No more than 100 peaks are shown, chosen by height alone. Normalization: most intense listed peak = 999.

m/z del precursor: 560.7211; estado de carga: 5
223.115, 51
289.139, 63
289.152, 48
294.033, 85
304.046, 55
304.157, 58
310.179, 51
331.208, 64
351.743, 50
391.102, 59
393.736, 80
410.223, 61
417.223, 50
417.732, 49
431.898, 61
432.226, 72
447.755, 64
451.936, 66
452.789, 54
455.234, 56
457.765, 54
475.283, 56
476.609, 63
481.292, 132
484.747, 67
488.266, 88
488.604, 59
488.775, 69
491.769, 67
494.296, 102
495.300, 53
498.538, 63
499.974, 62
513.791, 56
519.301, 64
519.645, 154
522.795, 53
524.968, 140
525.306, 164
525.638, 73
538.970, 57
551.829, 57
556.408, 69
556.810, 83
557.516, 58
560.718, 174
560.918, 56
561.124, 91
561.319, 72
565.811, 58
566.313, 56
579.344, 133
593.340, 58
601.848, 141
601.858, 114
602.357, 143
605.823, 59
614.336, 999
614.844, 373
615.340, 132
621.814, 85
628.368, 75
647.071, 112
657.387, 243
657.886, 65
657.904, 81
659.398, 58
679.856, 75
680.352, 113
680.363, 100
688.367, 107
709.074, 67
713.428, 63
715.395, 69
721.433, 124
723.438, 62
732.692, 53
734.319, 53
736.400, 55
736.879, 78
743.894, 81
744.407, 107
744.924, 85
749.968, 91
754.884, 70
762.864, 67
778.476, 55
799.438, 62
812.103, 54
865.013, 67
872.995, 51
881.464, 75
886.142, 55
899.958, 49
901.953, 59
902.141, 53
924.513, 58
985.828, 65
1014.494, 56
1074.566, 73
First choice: RTATFERIPLKKMPSVREILEER
P(correct): 0.90
Mods: none; Formula: C123H211N37O35S; Error: +3.6 ppm; Intensity explained: 34%; Backbone bonds with an ion: 7 of 22; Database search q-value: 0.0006; Protein match: Renin-1 (Ren1, P06281); Protein positions: 25-47
Peak labels: y(2) (304.157), b(12) 3+ (481.292), b(8) 2+ (488.266), b(13) 3+ (524.968), b(13) 3+ isotope (525.306), b(13) 3+ 2nd isotope (525.638), y(13) 3+ (538.970), y(9)-H2O 2+ (556.810), precursor 5+ (560.718), precursor 5+ isotope (560.918), y(9) 2+ (565.811), y(9) 2+ isotope (566.313), b(10) 2+ (593.340), y(10)-NH3 2+ (605.823), y(10) 2+ (614.336), b(11) 2+ (657.387), b(11) 2+ isotope (657.886), y(11) 2+ (679.856), y(11) 2+ isotope (680.352), y(11) 2+ isotope (680.363), b(12) 2+ (721.433), y(13)-NH3 2+ (799.438)

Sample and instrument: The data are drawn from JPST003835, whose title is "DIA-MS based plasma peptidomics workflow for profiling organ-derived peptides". Sample from Mus musculus. Sample conditions: material: kidney; extract: endogenous peptide extract. The peptides were analyzed without enzymatic digestion. Measurements were performed with timsTOF HT as the instrument.